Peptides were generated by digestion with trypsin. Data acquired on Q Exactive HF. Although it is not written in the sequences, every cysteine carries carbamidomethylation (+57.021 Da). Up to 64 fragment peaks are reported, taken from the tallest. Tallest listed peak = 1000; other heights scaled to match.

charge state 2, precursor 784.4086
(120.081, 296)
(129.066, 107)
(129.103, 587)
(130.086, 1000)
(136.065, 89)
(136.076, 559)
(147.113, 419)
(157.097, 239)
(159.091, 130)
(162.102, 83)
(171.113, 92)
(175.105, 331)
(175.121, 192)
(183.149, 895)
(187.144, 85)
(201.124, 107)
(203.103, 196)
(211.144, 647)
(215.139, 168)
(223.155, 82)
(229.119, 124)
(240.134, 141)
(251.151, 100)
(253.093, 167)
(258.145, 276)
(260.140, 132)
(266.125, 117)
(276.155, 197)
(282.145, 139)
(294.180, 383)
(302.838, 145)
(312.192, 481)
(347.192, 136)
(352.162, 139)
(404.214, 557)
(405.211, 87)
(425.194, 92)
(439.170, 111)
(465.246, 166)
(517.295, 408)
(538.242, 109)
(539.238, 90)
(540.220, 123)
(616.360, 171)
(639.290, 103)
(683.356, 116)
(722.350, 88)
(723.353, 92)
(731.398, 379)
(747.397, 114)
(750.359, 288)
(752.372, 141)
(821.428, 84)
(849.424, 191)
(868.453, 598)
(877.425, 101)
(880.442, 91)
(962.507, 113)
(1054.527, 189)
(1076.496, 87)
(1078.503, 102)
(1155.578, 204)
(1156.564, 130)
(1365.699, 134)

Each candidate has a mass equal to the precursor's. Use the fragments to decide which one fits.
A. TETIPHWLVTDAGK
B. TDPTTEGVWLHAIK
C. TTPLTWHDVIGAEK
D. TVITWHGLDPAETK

The answer is TTPLTWHDVIGAEK, option C.

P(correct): 0.99
Ion assignments:
| m/z | ion |
|---|---|
| 147.113 | y1 |
| 276.155 | y2 |
| 347.192 | y3 |
| 404.214 | y4 |
| 517.295 | y5 |
| 616.360 | y6 |
| 731.398 | y7 |
| 868.453 | y8 |
| 1054.527 | y9 |
| 1155.578 | y10 |
| 1365.699 | y12 |
| 683.356 | y12^2 |
| 203.103 | b2 |
| 129.103 | y1-18 |
| 130.086 | y1-17 |
| 258.145 | y2-18 |
| 282.145 | b3-18 |
| 175.105 | a2 |
| 294.180 | internal TPL-18 |
| 312.192 | internal TPL |
| 352.162 | internal HDV |
| 425.194 | internal TWH |
| 439.170 | internal WHD |
| 465.246 | internal HDVI |
| 538.242 | internal WHDV |
| 540.220 | internal TWHD |
| 750.359 | internal PLTWHD |
| 159.091 | immonium W |